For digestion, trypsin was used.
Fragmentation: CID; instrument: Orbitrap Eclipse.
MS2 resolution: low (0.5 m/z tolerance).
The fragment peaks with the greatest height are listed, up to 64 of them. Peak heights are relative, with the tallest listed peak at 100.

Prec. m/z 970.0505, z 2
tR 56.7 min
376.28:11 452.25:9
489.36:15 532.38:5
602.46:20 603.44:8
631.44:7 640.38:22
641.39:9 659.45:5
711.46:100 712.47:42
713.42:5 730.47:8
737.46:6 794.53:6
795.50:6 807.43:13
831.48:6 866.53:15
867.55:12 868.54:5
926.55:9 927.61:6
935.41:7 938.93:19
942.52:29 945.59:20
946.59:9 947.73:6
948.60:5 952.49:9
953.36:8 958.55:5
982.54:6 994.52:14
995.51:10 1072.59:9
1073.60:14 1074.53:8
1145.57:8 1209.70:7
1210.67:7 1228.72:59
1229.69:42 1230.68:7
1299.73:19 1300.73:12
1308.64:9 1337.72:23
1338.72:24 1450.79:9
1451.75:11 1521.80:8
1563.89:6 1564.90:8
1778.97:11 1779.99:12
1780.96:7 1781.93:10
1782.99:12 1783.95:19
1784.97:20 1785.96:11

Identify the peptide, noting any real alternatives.
[TMTpro]-ALIGATNPADAPPGTIR (firm, 99%)

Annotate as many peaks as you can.
y6+ = 640.38, y7+ = 711.46, y10+ = 994.52, y12+ = 1209.70, y14+ = 1337.72, y15+ = 1450.79, y16+ = 1563.89, b1+ = 376.28, b2+ = 489.36, b3+ = 602.46, b4+ = 659.45, b5+ = 730.47, b6+ = 831.48, b7+ = 945.59, b10+ = 1228.72, b11+ = 1299.73, b10-H2O+ = 1210.67, a4+ = 631.44, b3+ 13C = 603.44, y7+ 13C = 712.47, b7+ 13C = 946.59, y10+ 13C = 995.51, b10+ 13C = 1229.69, b11+ 13C = 1300.73, y14+ 13C = 1338.72